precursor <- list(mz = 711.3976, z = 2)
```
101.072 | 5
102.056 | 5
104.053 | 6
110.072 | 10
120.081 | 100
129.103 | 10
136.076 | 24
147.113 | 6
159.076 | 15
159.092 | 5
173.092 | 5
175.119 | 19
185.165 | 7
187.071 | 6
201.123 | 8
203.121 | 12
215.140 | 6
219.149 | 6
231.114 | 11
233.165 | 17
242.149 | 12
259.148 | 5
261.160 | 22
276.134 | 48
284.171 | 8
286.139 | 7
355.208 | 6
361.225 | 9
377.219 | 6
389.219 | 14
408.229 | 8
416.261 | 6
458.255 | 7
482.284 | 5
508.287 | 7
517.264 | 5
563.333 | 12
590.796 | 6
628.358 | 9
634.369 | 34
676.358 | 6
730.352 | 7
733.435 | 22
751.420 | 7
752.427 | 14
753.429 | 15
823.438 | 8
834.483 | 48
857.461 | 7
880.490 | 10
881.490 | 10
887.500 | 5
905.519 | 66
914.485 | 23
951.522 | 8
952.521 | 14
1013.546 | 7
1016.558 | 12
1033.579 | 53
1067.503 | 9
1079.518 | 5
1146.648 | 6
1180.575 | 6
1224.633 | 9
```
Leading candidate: AGFLQATVAFGLAR
Probability: 99%
PTMs: none | Chemical formula: C66H104N18O17 | Error: -1.4 ppm | Bonds covered: 9 of 13 | From protein: UTP--glucose-1-phosphate uridylyltransferase (Pden_2297, A1B4E4) | Residues: 261-274 | Species: Paracoccus denitrificans | Precursor neutral mass: 1420.781 Da | Order not fixed by the main ion series: A1-F3, G11-A13
Explained peaks:
```
101.072 | 5 a2
102.056 | 5 n/a
104.053 | 6 n/a
110.072 | 10 n/a
120.081 | 100 immonium F
129.103 | 10 n/a
136.076 | 24 n/a
147.113 | 6 n/a
159.076 | 15 n/a
159.092 | 5 n/a
173.092 | 5 internal AT
175.119 | 19 y1
185.165 | 7 n/a
187.071 | 6 n/a
201.123 | 8 internal TV
203.121 | 12 n/a
215.140 | 6 n/a
219.149 | 6 n/a
231.114 | 11 n/a
233.165 | 17 internal FL-CO
242.149 | 12 internal LQ
259.148 | 5 n/a
261.160 | 22 internal FL
276.134 | 48 b3
284.171 | 8 n/a
286.139 | 7 n/a
355.208 | 6 n/a
361.225 | 9 a4
377.219 | 6 n/a
389.219 | 14 b4
408.229 | 8 n/a
416.261 | 6 y4
458.255 | 7 n/a
482.284 | 5 n/a
508.287 | 7 y10-H2O++
517.264 | 5 n/a
563.333 | 12 y5
590.796 | 6 n/a
628.358 | 9 n/a
634.369 | 34 y6
676.358 | 6 n/a
730.352 | 7 n/a
733.435 | 22 y7
751.420 | 7 n/a
752.427 | 14 n/a
753.429 | 15 n/a
823.438 | 8 n/a
834.483 | 48 y8
857.461 | 7 n/a
880.490 | 10 n/a
881.490 | 10 n/a
887.500 | 5 n/a
905.519 | 66 y9
914.485 | 23 n/a
951.522 | 8 n/a
952.521 | 14 n/a
1013.546 | 7 n/a
1016.558 | 12 y10-NH3
1033.579 | 53 y10
1067.503 | 9 n/a
1079.518 | 5 n/a
1146.648 | 6 n/a
1180.575 | 6 n/a
1224.633 | 9 n/a
```

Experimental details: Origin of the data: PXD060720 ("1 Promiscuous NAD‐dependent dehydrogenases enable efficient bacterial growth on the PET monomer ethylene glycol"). The sample material stems from Paracoccus denitrificans SD1. Sample conditions: material: cells. The proteins had been digested by trypsin. Instrument used: Orbitrap Exploris 480. Fragmentation used: HCD.